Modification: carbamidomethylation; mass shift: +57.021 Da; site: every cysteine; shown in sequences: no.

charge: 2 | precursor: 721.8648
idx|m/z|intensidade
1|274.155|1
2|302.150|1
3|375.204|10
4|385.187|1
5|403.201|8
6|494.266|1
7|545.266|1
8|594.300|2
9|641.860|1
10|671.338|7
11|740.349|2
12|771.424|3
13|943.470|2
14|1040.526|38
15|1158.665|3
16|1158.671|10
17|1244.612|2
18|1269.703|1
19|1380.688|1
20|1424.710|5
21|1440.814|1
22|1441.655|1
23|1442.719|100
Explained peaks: 771.424: y7 | 943.470: y9 +GD | 1040.526: y10 +P | 594.300: y11^2 +F | 1244.612: y12 +G | 671.338: y13^2 +P | 403.201: b4 | 385.187: b4-18 | 375.204: a4 | 1442.719: p | 302.150: internal PGF
Best match: TPGFPGDLIEDGPK [0.99]
Monoisotopic mass: 1441.7089 Da; Precursor error: +4.3 ppm; Cleavages seen: 6 of 13; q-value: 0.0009; Precursor neutral mass: 1441.715 Da; Stretches of unproven order: G6-D7, L8-K14

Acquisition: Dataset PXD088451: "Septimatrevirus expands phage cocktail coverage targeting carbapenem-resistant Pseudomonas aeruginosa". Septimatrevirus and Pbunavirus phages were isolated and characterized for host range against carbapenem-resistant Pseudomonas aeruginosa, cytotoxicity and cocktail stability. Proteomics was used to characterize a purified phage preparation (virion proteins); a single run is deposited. Proteins were proteolysed with trypsin. Data were collected on timsTOF HT.